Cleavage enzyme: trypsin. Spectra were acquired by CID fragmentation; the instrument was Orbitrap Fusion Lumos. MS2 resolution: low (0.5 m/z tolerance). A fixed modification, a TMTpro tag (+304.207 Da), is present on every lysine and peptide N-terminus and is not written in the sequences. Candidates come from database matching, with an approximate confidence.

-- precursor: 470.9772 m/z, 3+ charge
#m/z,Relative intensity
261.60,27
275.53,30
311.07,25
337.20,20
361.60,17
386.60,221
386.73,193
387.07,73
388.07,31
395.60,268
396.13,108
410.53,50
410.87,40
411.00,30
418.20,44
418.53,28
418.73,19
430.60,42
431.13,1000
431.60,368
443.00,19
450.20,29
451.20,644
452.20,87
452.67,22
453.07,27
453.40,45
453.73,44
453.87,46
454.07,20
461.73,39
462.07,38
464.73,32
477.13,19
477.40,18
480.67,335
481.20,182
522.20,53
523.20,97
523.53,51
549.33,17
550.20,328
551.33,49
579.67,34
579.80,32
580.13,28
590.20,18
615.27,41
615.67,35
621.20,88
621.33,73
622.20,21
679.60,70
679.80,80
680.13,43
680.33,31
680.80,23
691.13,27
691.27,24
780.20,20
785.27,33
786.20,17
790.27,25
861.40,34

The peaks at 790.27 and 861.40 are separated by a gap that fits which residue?
The residue matching the gap of 71.13 is alanine (A), residue mass 71.04.

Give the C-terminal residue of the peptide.
That is lysine (K).

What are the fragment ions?
451.20: y_1 +K | 550.20: y_2 +V | 621.20: y_3 +A | 691.27: b_4 | 790.27: b_5 +V | 395.60: b_5^2 | 861.40: b_6 +A | 431.13: b_6^2 | 480.67: b_7^2 +V | 386.60: b_5-H2O^2 | 452.20: y_1 13C | 551.33: y_2 13C

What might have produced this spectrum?
SVVTVAVK
Certainty: probable

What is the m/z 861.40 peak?
That peak, m/z 861.40, is b_6: the first 6 residues (SVVTVA), charge 1+.

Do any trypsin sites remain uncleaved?
No.